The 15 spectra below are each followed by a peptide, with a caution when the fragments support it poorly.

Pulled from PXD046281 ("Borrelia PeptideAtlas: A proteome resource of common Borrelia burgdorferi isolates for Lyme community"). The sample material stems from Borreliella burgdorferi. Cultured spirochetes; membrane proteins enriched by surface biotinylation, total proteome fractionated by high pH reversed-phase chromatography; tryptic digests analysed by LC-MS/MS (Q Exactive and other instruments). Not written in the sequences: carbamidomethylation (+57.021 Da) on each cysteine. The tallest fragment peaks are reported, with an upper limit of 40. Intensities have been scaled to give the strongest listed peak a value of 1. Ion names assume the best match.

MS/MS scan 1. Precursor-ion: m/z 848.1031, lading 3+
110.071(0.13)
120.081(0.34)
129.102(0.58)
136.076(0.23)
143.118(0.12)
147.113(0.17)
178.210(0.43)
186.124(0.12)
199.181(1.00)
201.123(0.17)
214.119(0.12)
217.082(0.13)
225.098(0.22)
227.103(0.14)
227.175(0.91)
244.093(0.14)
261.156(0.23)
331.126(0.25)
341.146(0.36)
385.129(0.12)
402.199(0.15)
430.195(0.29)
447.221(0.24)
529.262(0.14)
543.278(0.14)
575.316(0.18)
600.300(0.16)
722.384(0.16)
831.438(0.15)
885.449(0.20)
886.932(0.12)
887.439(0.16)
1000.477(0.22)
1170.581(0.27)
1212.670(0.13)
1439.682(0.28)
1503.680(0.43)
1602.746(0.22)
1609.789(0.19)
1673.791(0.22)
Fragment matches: 147.113 (y1) | 261.156 (y2) | 447.221 (y4) | 575.316 (y5) | 722.384 (y6) | 885.449 (y7) | 1000.477 (y8) | 1170.581 (y10) | 1503.680 (y13) | 1602.746 (y14) | 1673.791 (y15) | 886.932 (y16²⁺) | 227.175 (b2) | 129.102 (y1-H2O) | 430.195 (y4-NH3) | 1439.682 (y13-CH4SO) | 1609.789 (y15-CH4SO) | 199.181 (a2) | 186.124 (int(NV-CO)) | 201.123 (int(IS)) | 214.119 (int(NV)) | 217.082 (int(SE)) | 244.093 (int(EN)) | 331.126 (int(SEN)) | 120.081 (immonium F) | 136.076 (immonium Y) | 887.439 (y16²⁺+i)
Leading candidate: ILISENVVAVGEM(+15.99)GLDYFKADNK as its M+1 isotope [95%]
Theoretical neutral mass: 2540.2832 Da

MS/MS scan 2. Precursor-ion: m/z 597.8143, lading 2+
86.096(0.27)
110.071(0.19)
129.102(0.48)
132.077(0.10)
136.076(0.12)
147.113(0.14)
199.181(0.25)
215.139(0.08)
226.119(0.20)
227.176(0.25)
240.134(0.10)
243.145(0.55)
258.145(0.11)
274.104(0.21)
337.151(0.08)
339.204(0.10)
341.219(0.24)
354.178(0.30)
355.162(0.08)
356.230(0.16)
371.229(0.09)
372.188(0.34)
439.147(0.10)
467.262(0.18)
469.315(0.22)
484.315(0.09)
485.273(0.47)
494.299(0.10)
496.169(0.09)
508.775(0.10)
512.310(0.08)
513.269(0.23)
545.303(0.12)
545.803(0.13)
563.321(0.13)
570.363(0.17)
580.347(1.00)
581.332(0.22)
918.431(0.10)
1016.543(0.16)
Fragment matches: none
Leading candidate: no reliable match

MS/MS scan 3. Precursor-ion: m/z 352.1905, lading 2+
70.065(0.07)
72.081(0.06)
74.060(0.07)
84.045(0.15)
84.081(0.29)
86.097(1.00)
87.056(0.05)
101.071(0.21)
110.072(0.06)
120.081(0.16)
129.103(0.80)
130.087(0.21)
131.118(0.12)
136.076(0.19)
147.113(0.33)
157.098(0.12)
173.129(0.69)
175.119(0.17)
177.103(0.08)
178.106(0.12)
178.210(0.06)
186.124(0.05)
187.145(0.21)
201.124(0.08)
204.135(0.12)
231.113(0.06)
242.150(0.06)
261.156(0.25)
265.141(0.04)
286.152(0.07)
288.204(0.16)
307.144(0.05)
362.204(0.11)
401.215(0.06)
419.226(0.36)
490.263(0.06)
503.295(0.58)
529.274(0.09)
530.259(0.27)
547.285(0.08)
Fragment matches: 147.113 (y1) | 204.135 (y2) | 261.156 (y3) | 362.204 (y4) | 419.226 (y5) | 547.285 (y6) | 129.103 (y1-H2O) | 130.087 (y1-NH3) | 186.124 (y2-H2O) | 401.215 (y5-H2O) | 529.274 (y6-H2O) | 530.259 (y6-NH3) | 265.141 (y6-H2O²⁺) | 74.060 (immonium T) | 84.045 (immonium Q-NH3) | 84.081 (immonium K-NH3) | 86.097 (immonium L/I) | 101.071 (immonium Q)
Leading candidate: (+42.01)-LQGTGGK as its M+1 isotope [90%]
Theoretical neutral mass: 701.3708 Da

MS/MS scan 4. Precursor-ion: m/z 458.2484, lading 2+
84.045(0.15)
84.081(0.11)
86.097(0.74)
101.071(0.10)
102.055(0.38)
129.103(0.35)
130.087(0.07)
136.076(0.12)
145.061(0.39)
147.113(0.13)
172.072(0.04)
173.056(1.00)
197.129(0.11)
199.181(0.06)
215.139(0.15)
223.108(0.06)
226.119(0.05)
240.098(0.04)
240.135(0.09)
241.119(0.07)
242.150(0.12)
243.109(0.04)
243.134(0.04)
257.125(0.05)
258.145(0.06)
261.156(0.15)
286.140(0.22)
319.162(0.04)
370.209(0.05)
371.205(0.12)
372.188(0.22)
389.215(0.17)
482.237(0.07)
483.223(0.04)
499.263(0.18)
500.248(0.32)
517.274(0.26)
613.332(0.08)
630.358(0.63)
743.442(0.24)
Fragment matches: 147.113 (y1) | 261.156 (y2) | 389.215 (y3) | 517.274 (y4) | 630.358 (y5) | 743.442 (y6) | 129.103 (y1-H2O) | 130.087 (y1-NH3) | 371.205 (y3-H2O) | 372.188 (y3-NH3) | 499.263 (y4-H2O) | 500.248 (y4-NH3) | 613.332 (y5-NH3) | 242.150 (int(LQ)) | 243.109 (int(QN)) | 257.125 (int(QQ)) | 370.209 (int(LQQ)) | 84.045 (immonium E-H2O) | 84.081 (immonium K-NH3) | 86.097 (immonium L/I) | 101.071 (immonium Q) | 102.055 (immonium E)
Leading candidate: (+42.01)-EILQQNK as its M+1 isotope [90%]
Theoretical neutral mass: 913.4869 Da

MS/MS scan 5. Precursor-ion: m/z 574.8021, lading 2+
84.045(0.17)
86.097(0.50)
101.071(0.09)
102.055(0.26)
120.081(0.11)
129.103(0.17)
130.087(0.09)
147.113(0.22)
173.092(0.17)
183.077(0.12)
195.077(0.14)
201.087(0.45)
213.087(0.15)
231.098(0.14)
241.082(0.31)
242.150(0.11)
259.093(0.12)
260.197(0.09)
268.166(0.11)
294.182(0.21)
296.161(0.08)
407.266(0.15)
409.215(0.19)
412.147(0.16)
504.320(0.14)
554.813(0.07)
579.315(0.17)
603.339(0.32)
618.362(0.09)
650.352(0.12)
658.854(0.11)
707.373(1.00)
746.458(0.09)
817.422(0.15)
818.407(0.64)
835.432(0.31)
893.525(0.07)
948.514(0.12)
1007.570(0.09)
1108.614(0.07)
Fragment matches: none
Leading candidate: unknown

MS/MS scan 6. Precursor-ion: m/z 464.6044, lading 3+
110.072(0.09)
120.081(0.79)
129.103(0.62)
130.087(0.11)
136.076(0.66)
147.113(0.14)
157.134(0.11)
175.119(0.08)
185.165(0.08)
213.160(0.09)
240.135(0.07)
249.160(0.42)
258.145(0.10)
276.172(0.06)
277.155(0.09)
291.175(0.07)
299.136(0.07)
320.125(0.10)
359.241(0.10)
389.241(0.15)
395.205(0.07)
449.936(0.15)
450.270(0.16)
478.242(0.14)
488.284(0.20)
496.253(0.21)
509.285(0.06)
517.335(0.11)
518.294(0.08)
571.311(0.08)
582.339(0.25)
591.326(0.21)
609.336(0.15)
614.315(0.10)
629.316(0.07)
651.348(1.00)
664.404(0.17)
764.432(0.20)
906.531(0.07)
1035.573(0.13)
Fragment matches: 147.113 (y1) | 389.241 (y3) | 517.335 (y4) | 664.404 (y5) | 906.531 (y7) | 1035.573 (y8) | 518.294 (y8²⁺) | 582.339 (y9²⁺) | 129.103 (y1-H2O) | 130.087 (y1-NH3) | 258.145 (y2-H2O) | 509.285 (y8-H2O²⁺) | 120.081 (immonium F)
Leading candidate: (+42.01)-ALKEEIFKIEK as its M+2 isotope [90%]
Theoretical neutral mass: 1388.7915 Da

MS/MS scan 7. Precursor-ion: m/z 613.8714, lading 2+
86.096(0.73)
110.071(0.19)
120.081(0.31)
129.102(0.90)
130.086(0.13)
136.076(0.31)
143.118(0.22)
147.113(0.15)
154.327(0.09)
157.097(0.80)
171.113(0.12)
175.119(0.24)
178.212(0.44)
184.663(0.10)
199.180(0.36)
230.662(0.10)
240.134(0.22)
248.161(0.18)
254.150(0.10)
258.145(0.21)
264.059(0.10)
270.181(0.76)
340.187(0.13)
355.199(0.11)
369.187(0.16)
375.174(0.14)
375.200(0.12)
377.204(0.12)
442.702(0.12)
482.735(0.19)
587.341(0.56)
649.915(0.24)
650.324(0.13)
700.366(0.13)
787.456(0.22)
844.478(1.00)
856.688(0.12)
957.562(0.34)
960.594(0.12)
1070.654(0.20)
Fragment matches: 147.113 (y1) | 248.161 (y2) | 377.204 (y3) | 587.341 (y5) | 787.456 (y7) | 844.478 (y8) | 957.562 (y9) | 1070.654 (y10) | 129.102 (y1-H2O) | 130.086 (y1-NH3) | 240.134 (int(IGS-H2O)) | 258.145 (int(IGS)) | 340.187 (int(PIE)) | 355.199 (int(GSLP)) | 86.096 (immonium L/I)
Leading candidate: (+42.01)-ILIGSLPIETK as its M+1 isotope [90%]
Theoretical neutral mass: 1224.7329 Da

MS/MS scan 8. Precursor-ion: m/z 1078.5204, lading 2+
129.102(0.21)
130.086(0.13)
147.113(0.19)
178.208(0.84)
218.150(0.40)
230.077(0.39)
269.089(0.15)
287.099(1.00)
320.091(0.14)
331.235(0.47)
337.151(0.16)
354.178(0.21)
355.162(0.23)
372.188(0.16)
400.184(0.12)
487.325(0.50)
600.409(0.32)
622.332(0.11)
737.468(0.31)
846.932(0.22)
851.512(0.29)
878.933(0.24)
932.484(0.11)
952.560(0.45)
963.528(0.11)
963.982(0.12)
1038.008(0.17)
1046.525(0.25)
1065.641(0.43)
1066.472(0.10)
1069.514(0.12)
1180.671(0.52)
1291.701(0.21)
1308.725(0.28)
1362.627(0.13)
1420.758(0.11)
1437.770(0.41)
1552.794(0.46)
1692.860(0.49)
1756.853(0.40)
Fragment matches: 147.113 (y1) | 218.150 (y2) | 331.235 (y3) | 487.325 (y5) | 600.409 (y6) | 737.468 (y7) | 851.512 (y8) | 952.560 (y9) | 1065.641 (y10) | 1180.671 (y11) | 1308.725 (y12) | 1437.770 (y13) | 1552.794 (y14) | 1756.853 (y16) | 878.933 (y16²⁺) | 963.982 (y18²⁺) | 230.077 (b2) | 287.099 (b3) | 400.184 (b4) | 129.102 (y1-H2O) | 130.086 (y1-NH3) | 1291.701 (y12-NH3) | 1692.860 (y16-CH4SO) | 846.932 (y16-CH4SO²⁺) | 269.089 (b3-H2O) | 372.188 (a4) | 1046.525 (parent-CH4SO²⁺) | 1069.514 (parent-H2O²⁺) | 320.091 (int(GM(+15.99)D))
Leading candidate: DNGIGM(+15.99)DEQDLTNHLGVIAK [99%]
Theoretical neutral mass: 2155.0215 Da

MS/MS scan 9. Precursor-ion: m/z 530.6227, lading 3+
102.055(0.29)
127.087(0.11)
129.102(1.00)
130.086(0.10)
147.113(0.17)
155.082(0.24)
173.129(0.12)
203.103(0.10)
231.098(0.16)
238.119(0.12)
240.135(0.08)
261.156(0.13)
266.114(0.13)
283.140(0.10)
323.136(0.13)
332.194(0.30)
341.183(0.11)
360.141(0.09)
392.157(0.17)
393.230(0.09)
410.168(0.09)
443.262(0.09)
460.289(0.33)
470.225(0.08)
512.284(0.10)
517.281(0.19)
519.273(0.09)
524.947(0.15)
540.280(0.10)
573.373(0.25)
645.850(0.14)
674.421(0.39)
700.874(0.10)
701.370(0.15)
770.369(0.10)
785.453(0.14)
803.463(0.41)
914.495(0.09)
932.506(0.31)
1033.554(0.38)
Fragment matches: none
Leading candidate: not identified

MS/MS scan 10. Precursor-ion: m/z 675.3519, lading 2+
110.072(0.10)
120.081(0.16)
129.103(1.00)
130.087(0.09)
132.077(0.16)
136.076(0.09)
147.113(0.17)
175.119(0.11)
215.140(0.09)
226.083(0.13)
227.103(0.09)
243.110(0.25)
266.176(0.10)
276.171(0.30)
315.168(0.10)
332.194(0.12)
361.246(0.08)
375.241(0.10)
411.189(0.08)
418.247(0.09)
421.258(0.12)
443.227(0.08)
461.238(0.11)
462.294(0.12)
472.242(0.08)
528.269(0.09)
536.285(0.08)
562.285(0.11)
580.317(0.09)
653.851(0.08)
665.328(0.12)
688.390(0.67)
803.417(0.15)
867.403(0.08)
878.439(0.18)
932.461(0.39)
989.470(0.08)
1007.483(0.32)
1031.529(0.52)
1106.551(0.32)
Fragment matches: 147.113 (y1) | 361.246 (y3) | 462.294 (y4) | 688.390 (y6) | 803.417 (y7) | 932.461 (y8) | 1031.529 (y9) | 580.317 (y10²⁺) | 129.103 (y1-H2O) | 130.087 (y1-NH3) | 472.242 (int(KVED)) | 120.081 (immonium F)
Leading candidate: (+42.01)-FKVEDPETTIK as its M+1 isotope [99%]
Theoretical neutral mass: 1347.6922 Da

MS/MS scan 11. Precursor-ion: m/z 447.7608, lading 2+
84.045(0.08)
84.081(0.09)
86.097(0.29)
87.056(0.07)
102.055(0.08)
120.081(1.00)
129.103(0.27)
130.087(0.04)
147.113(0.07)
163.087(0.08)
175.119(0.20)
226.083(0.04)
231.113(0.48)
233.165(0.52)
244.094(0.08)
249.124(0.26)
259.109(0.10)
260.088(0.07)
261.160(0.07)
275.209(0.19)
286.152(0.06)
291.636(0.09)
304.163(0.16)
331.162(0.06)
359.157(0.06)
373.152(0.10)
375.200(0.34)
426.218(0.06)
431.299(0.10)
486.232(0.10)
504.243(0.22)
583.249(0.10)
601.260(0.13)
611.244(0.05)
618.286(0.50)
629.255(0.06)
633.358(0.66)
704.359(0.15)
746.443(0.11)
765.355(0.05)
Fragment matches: none
Leading candidate: unknown

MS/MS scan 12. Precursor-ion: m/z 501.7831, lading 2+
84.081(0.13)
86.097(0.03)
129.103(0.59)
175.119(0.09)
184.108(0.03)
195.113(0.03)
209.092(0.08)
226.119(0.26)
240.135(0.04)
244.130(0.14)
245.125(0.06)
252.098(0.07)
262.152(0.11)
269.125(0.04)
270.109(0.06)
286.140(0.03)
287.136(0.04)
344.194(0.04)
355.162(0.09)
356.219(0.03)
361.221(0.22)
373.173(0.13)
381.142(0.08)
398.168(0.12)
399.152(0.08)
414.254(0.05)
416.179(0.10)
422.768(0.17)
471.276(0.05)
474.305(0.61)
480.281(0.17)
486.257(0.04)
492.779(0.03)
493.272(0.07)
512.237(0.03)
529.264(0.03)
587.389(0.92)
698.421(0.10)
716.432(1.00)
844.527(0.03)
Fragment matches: 175.119 (y1) | 262.152 (y2) | 361.221 (y3) | 474.305 (y4) | 587.389 (y5) | 716.432 (y6) | 844.527 (y7) | 422.768 (y7²⁺) | 286.140 (b2) | 245.125 (y2-NH3) | 344.194 (y3-NH3) | 698.421 (y6-H2O) | 414.254 (y7-NH3²⁺) | 356.219 (int(EIL)) | 84.081 (immonium K-NH3) | 86.097 (immonium L/I)
Leading candidate: (+42.01)-DKEILVSR as its M+1 isotope [90%]
Theoretical neutral mass: 1000.5553 Da

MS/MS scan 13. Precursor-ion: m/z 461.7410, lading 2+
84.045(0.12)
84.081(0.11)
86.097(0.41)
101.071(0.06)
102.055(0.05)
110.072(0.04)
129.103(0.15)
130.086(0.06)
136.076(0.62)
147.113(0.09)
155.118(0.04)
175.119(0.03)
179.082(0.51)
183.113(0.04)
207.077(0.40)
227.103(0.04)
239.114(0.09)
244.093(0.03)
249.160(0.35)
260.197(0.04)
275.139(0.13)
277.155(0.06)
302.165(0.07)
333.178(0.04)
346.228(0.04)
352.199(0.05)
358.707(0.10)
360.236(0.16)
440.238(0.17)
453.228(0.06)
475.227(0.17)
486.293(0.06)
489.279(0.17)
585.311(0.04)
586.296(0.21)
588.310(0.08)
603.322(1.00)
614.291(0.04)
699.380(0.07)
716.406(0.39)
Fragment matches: 147.113 (y1) | 360.236 (y3) | 489.279 (y4) | 603.322 (y5) | 302.165 (y5²⁺) | 716.406 (y6) | 358.707 (y6²⁺) | 129.103 (y1-H2O) | 130.086 (y1-NH3) | 585.311 (y5-H2O) | 586.296 (y5-NH3) | 699.380 (y6-NH3) | 244.093 (int(NE)) | 84.045 (immonium E-H2O) | 84.081 (immonium K-NH3) | 86.097 (immonium L/I) | 102.055 (immonium E) | 136.076 (immonium Y)
Leading candidate: (+42.01)-YINEGRK as its M+1 isotope [90%]
Theoretical neutral mass: 920.4716 Da

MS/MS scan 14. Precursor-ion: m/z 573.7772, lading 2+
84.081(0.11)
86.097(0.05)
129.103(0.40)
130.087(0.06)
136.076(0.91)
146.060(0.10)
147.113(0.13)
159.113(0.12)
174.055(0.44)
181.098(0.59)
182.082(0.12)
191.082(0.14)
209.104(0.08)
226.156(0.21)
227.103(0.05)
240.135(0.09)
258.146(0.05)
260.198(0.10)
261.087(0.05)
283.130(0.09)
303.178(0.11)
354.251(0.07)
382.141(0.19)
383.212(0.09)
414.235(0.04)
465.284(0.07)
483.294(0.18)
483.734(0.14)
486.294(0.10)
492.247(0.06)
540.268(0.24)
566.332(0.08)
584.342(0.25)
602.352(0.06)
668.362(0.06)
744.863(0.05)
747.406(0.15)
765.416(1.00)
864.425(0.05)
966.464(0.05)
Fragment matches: none
Leading candidate: unidentified

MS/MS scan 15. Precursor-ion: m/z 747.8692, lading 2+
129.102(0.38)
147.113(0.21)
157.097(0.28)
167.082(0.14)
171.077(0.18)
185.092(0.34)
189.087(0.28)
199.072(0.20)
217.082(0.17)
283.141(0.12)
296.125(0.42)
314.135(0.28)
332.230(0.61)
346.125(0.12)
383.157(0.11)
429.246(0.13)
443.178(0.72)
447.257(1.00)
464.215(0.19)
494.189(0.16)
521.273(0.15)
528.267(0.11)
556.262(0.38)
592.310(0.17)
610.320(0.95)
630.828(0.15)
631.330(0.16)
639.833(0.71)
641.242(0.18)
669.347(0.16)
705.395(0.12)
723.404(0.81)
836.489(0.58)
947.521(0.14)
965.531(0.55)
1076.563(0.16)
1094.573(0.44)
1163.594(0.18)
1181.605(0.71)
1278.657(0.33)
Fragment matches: 147.113 (y1) | 332.230 (y3) | 447.257 (y4) | 610.320 (y5) | 723.404 (y6) | 836.489 (y7) | 965.531 (y8) | 1094.573 (y9) | 1181.605 (y10) | 1278.657 (y11) | 639.833 (y11²⁺) | 217.082 (b2) | 314.135 (b3) | 129.102 (y1-H2O) | 429.246 (y4-H2O) | 947.521 (y8-H2O) | 1076.563 (y9-H2O) | 1163.594 (y10-H2O) | 630.828 (y11-H2O²⁺) | 199.072 (b2-H2O) | 296.125 (b3-H2O) | 383.157 (b4-H2O) | 641.242 (b6-H2O) | 189.087 (a2) | 157.097 (int(SP-CO)) | 167.082 (int(SP-H2O)) | 185.092 (int(SP)) | 346.125 (int(SEE)) | 443.178 (int(PSEE)) | 464.215 (int(YN(+0.98)GK)) | 556.262 (int(PSEEI)) | 669.347 (int(PSEEII)) | 631.330 (y11-H2O²⁺+i)
Leading candidate: ESPSEEIIYN(+0.98)GKK [99%]
Theoretical neutral mass: 1493.7250 Da